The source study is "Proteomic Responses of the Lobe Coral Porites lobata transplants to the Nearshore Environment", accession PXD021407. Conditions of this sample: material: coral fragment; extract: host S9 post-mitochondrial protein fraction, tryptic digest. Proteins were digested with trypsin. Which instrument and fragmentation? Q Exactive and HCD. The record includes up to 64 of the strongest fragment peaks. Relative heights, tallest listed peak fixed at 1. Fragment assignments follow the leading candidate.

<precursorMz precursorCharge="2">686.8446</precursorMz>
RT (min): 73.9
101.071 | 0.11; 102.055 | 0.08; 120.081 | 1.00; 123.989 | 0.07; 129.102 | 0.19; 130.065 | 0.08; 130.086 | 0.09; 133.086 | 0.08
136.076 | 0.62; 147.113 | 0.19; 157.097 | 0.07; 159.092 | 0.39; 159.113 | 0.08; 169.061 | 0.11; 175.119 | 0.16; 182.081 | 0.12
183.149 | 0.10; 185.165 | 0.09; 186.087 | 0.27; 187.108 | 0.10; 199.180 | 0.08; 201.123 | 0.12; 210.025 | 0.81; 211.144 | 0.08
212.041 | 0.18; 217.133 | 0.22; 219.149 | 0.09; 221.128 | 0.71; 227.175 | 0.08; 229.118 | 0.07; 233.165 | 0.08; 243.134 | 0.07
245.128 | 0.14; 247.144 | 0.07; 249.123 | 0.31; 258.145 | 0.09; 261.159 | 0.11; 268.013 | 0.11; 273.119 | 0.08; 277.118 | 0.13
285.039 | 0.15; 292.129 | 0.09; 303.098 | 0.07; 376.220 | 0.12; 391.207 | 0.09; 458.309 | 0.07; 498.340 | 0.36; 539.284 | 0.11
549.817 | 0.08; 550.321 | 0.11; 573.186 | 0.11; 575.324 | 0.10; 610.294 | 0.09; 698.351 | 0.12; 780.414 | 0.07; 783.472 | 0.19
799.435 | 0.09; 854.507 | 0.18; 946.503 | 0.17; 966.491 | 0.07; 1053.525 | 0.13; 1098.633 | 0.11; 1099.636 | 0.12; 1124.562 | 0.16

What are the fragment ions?
147.113 y1 +K | 780.414 y6 | 966.491 y7 +W | 1053.525 y8 +S | 1124.562 y9 +A | 249.123 b2 +TF | 129.102 y1-H2O | 130.086 y1-NH3 | 221.128 a2 | 102.055 imm(E) | 120.081 imm(F) | 136.076 imm(Y) | 159.092 imm(W)

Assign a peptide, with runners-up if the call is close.
  TFASWEIDYLK [99%]

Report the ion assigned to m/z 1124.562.
Identity of m/z 1124.562: y9 - the last 9 residues (ASWEIDYLK), charge 1+.

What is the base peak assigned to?
The peak at m/z 120.081 belongs to imm(F), i.e. the immonium ion of phenylalanine.